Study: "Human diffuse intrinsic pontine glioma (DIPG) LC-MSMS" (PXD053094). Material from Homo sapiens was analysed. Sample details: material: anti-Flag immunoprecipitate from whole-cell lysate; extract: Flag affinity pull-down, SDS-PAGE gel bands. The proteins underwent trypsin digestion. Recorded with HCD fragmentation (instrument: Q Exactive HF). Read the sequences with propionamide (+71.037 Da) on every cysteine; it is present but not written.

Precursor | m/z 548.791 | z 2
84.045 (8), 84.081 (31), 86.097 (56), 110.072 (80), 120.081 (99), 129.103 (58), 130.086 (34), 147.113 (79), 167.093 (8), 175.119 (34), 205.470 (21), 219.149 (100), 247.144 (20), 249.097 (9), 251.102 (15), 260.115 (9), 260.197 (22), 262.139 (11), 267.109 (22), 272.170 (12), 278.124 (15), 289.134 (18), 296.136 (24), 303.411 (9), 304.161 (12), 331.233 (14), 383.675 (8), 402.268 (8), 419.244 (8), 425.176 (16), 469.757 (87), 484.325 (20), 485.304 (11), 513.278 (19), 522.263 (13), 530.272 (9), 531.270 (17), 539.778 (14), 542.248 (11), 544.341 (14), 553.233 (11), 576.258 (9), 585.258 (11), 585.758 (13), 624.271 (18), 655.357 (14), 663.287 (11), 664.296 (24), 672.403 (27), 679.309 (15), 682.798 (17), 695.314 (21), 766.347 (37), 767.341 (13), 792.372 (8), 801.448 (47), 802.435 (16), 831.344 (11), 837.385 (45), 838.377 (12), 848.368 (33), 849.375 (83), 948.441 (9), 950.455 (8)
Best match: ASHEQAAAALK
Probability: 99%
Theoretical neutral mass: 1095.5673 Da
Explained intensity: 52%
Precursor neutral mass: 1095.567 Da
Assigned peaks: y(9)++ = 469.757, H immonium = 110.072, y(1) = 147.113, y(1)-H2O = 129.103, L/I immonium = 86.097, y(8) = 801.448, b(9) = 837.385, b(8) = 766.347, y(1)-NH3 = 130.086, K-NH3 immonium = 84.081, y(7) = 672.403, b(3) = 296.136, int HE = 267.109, y(2) = 260.197, b(7) = 695.314, y(10)++ = 513.278, b(6) = 624.271, b(4) = 425.176, b(3)-H2O = 278.124, parent-H2O++ = 539.778, y(3) = 331.233, y(6) = 544.341, b(5) = 553.233, int HE-H2O = 249.097, b(10) = 950.455, E-H2O immonium = 84.045, b(8)++ = 383.675, y(4) = 402.268